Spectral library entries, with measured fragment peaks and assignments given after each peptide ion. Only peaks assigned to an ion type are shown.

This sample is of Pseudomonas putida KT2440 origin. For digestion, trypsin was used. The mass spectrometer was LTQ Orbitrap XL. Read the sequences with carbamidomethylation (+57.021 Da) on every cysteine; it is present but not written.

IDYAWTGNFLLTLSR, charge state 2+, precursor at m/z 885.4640
1. 136.075,1000 = Y immonium
2. 159.091,264 = W immonium
3. 175.119,169 = y1
4. 201.123,28 = a2
5. 229.118,226 = b2
6. 262.151,101 = y2
7. 279.100,28 = internal DY
8. 350.133,125 = internal DYA
9. 375.235,61 = y3
10. 392.182,398 = b3
11. 463.224,59 = b4
12. 476.281,146 = y4
13. 589.371,58 = y5
14. 702.456,65 = y6
15. 849.528,62 = y7
16. 963.566,63 = y8
17. 1020.585,689 = y9
18. 1121.633,845 = y10
19. 1307.712,682 = y11
20. 1378.746,117 = y12
Probability: 0.99

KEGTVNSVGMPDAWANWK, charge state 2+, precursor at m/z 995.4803
1. 159.092,122 = W immonium
2. 240.133,119 = b2-H2O
3. 333.192,363 = y2
4. 447.237,251 = y3
5. 518.271,273 = y4
6. 775.396,198 = y6
7. 815.430,121 = b8
8. 986.472,253 = parent-H2O++
9. 986.970,385 = parent-NH3++
10. 987.464,1000 = y8
11. 1003.488,412 = b10
12. 1175.520,633 = y10
13. 1215.559,151 = b12
14. 1274.603,119 = y11
15. 1361.658,130 = y12
16. 1475.668,220 = y13
Probability: 0.99

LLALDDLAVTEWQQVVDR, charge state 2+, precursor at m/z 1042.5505
1. 175.119,159 = y1
2. 199.180,99 = a2
3. 227.176,327 = b2
4. 290.148,42 = y2
5. 298.212,385 = b3
6. 389.216,151 = y3
7. 415.182,39 = internal ALDD
8. 641.349,174 = b6
9. 744.398,37 = y6
10. 930.484,269 = y7
11. 1059.517,177 = y8
12. 1160.571,1000 = y9
13. 1259.637,737 = y10
14. 1330.677,630 = y11
15. 1443.746,84 = y12
16. 1558.772,134 = y13
17. 1673.800,241 = y14
Probability: 0.99